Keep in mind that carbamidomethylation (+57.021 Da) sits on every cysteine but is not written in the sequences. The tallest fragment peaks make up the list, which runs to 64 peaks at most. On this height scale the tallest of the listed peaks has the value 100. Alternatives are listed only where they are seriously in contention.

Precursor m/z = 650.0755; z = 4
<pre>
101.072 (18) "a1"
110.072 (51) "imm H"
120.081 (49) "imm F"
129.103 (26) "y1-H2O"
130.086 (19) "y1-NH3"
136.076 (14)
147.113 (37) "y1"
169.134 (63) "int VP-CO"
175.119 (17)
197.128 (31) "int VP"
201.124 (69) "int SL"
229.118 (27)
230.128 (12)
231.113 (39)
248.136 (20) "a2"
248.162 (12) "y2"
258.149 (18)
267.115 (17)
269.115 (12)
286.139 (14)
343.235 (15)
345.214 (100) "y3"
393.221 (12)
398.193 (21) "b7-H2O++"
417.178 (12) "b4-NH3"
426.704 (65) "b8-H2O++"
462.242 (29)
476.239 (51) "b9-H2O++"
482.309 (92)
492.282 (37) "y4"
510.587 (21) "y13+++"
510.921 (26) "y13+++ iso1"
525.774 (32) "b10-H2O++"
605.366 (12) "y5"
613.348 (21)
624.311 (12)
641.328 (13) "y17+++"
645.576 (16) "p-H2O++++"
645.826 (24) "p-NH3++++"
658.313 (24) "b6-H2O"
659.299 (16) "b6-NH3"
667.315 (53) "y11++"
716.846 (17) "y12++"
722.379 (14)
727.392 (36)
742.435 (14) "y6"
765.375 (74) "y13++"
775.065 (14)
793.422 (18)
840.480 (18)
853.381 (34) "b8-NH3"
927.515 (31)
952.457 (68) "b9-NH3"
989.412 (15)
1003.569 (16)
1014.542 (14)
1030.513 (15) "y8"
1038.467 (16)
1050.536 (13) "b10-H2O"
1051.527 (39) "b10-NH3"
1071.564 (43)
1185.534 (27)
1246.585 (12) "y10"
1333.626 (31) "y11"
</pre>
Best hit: QFASLEHGVVPVSSECQHLFPTK (very high, 99%)
Modified residues: only the fixed ones
Formula: C116H177N31O35S
Theoretical neutral mass: 2596.2744 Da
Error: -0.6 ppm
Bonds covered: 12 of 22
Measured neutral mass: 2596.273 Da
Order not shown by the fragments: Q1-E6, H7-V10, S14-E15, C16-Q17

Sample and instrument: Recorded for this sample: organism: Gallus gallus; fraction: high-pH fraction 7. Cleavage enzyme: trypsin. Precursors were fragmented using HCD; instrument: Q Exactive.